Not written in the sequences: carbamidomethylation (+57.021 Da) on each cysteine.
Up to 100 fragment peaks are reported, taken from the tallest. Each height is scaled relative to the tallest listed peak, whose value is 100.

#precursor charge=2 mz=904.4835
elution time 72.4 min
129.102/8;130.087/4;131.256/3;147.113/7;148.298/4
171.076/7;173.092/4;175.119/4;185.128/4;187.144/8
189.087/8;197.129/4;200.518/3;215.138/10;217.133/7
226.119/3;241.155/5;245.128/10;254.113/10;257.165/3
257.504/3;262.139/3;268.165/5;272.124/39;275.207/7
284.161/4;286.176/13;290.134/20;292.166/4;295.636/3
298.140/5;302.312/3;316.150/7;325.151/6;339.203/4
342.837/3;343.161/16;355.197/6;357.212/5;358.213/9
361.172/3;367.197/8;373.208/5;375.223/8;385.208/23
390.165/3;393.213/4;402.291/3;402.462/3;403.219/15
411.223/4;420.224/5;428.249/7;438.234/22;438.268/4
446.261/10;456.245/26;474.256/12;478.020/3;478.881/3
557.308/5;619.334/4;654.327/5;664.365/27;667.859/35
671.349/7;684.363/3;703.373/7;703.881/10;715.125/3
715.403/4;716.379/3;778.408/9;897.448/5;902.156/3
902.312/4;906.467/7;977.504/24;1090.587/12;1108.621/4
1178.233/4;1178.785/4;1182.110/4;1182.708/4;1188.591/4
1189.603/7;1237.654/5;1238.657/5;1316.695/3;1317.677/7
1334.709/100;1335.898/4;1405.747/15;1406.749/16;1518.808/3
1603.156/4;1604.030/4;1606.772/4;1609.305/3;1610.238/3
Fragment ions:
  147.113 y1+ +K
  275.207 y2+ +K
  438.268 y3+ +Y
  664.365 y5+ +PE
  778.408 y6+ +N
  906.467 y7+ +Q
  977.504 y8+ +A
  1090.587 y9+ +L
  1237.654 y10+ +F
  619.334 y10++
  1334.709 y11+ +P
  667.859 y11++
  1405.747 y12+ +A
  703.373 y12++
  189.087 b2+ +TS
  290.134 b3+ +T
  403.219 b4+ +L
  474.256 b5+ +A
  129.102 y1-H2O+
  130.087 y1-NH3+
  1316.695 y11-H2O+
  1317.677 y11-NH3+
  171.076 b2-H2O+
  272.124 b3-H2O+
  385.208 b4-H2O+
  456.245 b5-H2O+
  262.139 a3+
  375.223 a4+
  446.261 a5+
  185.128 internal-LA
  187.144 internal-TL-CO
  197.129 internal-TL-H2O
  215.138 internal-TL
  217.133 internal-PF-CO
  245.128 internal-PF
  268.165 internal-TLA-H2O
  286.176 internal-TLA
  292.166 internal-YK
  358.213 internal-PFL
  373.208 internal-STLA
  390.165 internal-PEY
  557.308 internal-PFLAQ
  671.349 internal-PFLAQN
  703.881 y12++ isotope
  1238.657 y10+ isotope
  1406.749 y12+ isotope
Top hit: TSTLAPFLAQNPEYKK
Reliability: near certain, 99%
Other contenders: none
Formula: C83H130N20O25
Monoisotopic mass: 1806.9516 Da
Mass error: +0.5 ppm
Share of listed intensity explained: 69%
Backbone bonds with an ion: 13 of 15
Taxon: Phaffia rhodozyma
Specificity: one end was not made by the enzyme
Stretches of unproven order: T1-S2, P12-E13

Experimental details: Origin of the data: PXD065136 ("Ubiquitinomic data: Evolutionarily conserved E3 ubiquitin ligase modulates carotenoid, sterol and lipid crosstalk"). In terms of species, the sample is from Phaffia rhodozyma. Sample details: strain: CBS 6938; genotype: wild type; material: cells; time: 12 h culture; extract: K-ε-GG ubiquitin remnant peptide enrichment. Proteolytic enzyme: trypsin. Fragmentation was carried out by HCD, with Q Exactive HF-X as the instrument.